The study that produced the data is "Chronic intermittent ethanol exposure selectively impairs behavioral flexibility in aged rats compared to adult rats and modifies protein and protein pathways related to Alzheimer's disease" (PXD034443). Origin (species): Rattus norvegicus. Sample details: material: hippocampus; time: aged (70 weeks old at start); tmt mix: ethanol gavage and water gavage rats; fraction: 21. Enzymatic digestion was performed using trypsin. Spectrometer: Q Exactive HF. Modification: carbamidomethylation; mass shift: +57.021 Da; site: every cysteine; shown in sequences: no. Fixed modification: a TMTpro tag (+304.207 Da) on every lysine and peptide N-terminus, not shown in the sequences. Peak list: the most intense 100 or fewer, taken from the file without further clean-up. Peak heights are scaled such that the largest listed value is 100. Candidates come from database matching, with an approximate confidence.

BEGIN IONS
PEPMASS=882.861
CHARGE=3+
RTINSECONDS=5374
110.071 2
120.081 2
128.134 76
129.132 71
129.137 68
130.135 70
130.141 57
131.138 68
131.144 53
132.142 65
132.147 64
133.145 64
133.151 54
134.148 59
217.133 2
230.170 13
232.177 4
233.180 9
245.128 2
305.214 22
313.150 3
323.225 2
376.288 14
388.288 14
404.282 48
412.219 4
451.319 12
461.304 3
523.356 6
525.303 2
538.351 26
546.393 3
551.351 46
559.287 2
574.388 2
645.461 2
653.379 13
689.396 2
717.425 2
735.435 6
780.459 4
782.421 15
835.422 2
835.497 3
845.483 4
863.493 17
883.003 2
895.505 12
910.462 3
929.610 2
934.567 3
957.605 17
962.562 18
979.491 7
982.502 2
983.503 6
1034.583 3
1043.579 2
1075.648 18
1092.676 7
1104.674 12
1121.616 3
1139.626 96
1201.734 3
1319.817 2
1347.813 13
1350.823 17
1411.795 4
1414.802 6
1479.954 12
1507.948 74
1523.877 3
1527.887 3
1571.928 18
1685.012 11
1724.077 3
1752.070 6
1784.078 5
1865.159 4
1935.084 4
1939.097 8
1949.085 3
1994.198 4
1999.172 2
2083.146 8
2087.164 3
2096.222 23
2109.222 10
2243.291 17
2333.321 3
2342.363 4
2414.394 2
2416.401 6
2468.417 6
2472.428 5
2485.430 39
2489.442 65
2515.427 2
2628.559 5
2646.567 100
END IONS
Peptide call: VFPSQVLKPFLEDSK
Confidence in the match: 0.99
Chemical formula: C106[13C]21H203N21[15N]6O32
Explained intensity: 82%
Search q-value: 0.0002
Observed mass: 2645.561 Da
Order not fixed by the main ion series: P9-F10
Identified fragments:
451.319,y1
538.351,y2
653.379,y3
782.421,y4
895.505,y5
1139.626,y7
1571.928,y8
1685.012,y9
1784.078,y10
1999.172,y12
2096.222,y13
2243.291,y14
404.282,b1
551.351,b2
735.435,b4
863.493,b5
962.562,b6
1075.648,b7
1507.948,b8
1752.070,b10
1865.159,b11
1994.198,b12
2109.222,b13
1121.616,y7-H2O
717.425,b4-H2O
845.483,b5-H2O
376.288,a1
523.356,a2
835.497,a5
934.567,a6
1479.954,a8
1724.077,a10
2646.567,parent
217.133,internal-FP-CO
245.128,internal-FP
313.150,internal-PSQ
412.219,internal-PSQV
525.303,internal-PSQVL
546.393,internal-LK
645.461,internal-VLK
957.605,internal-PSQVLK
120.081,immonium F
305.214,cleaved tag
128.134,reporter
129.132,reporter
129.137,reporter
130.135,reporter
130.141,reporter
131.138,reporter
131.144,reporter
132.142,reporter
132.147,reporter
133.145,reporter
133.151,reporter
134.148,reporter